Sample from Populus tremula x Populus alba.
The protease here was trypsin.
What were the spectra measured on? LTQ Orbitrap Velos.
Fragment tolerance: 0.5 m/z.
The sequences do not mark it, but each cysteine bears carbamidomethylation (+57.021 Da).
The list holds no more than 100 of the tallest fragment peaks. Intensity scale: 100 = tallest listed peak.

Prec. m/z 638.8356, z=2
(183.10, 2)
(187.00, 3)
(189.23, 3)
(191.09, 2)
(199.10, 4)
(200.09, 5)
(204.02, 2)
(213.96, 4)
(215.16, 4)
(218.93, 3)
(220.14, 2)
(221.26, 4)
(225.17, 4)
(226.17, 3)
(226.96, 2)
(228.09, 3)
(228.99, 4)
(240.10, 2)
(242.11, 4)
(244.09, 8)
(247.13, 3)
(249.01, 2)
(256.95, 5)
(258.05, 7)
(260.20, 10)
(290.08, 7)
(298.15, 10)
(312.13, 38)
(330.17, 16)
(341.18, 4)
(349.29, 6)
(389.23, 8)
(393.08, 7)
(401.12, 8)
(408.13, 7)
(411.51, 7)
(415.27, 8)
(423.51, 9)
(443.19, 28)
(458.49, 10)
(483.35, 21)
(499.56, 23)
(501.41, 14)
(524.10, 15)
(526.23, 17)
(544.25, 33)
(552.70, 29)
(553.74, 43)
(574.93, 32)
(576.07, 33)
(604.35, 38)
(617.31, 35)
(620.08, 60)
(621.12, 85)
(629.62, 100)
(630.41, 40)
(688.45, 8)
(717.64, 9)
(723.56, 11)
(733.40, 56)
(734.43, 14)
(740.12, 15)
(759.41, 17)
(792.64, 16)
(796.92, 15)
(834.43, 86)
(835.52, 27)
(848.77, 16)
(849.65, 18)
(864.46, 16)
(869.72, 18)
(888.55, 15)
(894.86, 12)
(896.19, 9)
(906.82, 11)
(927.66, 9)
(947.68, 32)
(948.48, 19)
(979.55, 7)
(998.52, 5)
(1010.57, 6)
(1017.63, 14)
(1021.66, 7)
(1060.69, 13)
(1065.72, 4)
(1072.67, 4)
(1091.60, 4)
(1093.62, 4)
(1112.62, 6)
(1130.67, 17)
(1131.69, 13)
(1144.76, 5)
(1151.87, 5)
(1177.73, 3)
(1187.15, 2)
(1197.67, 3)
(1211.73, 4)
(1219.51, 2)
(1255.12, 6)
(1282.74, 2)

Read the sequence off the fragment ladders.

A precursor at m/z 638.8356 with charge 2+ means a neutral mass of 1275.657 Da.

With water plus a proton (19.018) as the starting point, the y ladder from the C-terminus reads:
y2 260.20: +241.18 = tentatively K/Q + L/I, order unknown
y3 389.23: +129.03 = E
y5 604.35: +215.12 = tentatively K/Q + S, or N + T, order unknown
y6 733.40: +129.05 = E
y7 834.43: +101.03 = T
y8 947.68: +113.25 = L/I
y9 1060.69: +113.01 = L/I
Difference between MH+ and the last y ion: 215.97 = tentatively D + T, or E + S, order unknown

b series (read from the N-terminus; start 1.007, a proton):
b(n) 330.17: +329.16 = a gap (residues unknown)
b(n) 443.19: +113.02 = L/I
b(n) 544.25: +101.06 = T
b(n) 888.55: +344.30 = a gap (residues unknown)
b(n) 1017.63: +129.08 = E
b(n) 1130.67: +113.04 = L/I
End of the b ladder to MH+ - H2O: 127.98 = K/Q

That gives [gap 215.97]LLTE[gap 215.12]EL(K/Q); these steps do not settle the rest. L = Leu or Ile.

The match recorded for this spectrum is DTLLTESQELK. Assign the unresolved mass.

215.97 Da is DT, whose residues add up to 216.075.
215.12 Da is SQ, whose residues add up to 215.091.
The peptide's calculated mass is 1275.656 Da.

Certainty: 99%
Matched peaks: 260.20 y2 +LK, 389.23 y3 +E, 604.35 y5 +SQ, 733.40 y6 +E, 834.43 y7 +T, 947.68 y8 +L, 1060.69 y9 +L, 330.17 b3 +DTL, 443.19 b4 +L, 544.25 b5 +T, 888.55 b8 +ESQ, 1017.63 b9 +E, 1130.67 b10 +L, 242.11 y2-H2O, 1144.76 y10-NH3, 199.10 b2-H2O, 312.13 b3-H2O, 526.23 b5-H2O, 1112.62 b10-H2O, 189.23 a2, 415.27 a4, 629.62 precursor-H2O++, 734.43 y6 isotope, 835.52 y7 isotope, 948.48 y8 isotope, 1131.69 b10 isotope